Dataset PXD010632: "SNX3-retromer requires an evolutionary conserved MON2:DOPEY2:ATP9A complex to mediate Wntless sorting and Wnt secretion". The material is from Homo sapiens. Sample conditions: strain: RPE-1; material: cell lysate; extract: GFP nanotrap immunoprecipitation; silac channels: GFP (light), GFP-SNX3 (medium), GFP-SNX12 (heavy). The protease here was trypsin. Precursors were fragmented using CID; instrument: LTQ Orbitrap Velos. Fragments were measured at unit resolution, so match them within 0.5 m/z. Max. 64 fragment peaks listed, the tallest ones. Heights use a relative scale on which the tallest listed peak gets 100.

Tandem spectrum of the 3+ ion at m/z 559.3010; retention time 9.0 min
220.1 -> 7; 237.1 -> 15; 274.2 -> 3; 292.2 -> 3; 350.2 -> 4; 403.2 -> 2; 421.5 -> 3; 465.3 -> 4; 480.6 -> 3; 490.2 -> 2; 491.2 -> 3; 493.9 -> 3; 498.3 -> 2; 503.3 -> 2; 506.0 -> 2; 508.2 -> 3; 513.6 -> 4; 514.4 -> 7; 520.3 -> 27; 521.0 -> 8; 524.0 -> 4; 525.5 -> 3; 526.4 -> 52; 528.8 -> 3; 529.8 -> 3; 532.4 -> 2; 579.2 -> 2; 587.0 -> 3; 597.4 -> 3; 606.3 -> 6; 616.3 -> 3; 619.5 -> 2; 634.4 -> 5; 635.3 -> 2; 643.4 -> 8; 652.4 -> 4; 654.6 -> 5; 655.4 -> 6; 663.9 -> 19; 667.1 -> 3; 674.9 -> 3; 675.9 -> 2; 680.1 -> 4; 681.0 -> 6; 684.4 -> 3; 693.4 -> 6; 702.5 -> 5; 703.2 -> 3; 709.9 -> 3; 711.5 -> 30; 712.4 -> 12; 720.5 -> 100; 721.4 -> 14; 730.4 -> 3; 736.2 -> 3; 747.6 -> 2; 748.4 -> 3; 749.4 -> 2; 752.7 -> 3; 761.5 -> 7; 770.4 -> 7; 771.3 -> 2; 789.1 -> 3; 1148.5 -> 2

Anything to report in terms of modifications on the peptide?
Yes, as follows: a heavy SILAC label on K5 and a heavy SILAC label on K14.

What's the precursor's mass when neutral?
The m/z less the proton mass (1.00728), all multiplied by 3, is 1674.881 Da.

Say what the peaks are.
  237.1 b2
  274.2 y2-H2O
  292.2 y2
  350.2 b3
  403.2 y3-H2O
  465.3 b4
  520.3 y4
  526.4 y13^3+
  606.3 y10^2+
  616.3 y5-H2O
  634.4 y5
  635.3 y5 M+1
  663.9 y11^2+
  711.5 y12-H2O^2+
  720.5 y12^2+
  748.4 y6
  761.5 b13^2+

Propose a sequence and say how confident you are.
VHLDK[+8.0142]AQQNNVEHK[+8.0142] (confidence 99%)

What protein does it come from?
Small ribosomal subunit protein eS7 (RPS7, P62081), residues 156 to 169.

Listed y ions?
y2, y4, y5, y6, y10, y11, y12 and y13.

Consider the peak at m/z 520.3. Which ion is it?
At m/z 520.3: y4, corresponding to the last 4 residues (VEHK), charge 1+.

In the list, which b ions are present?
b2, b3, b4 and b13.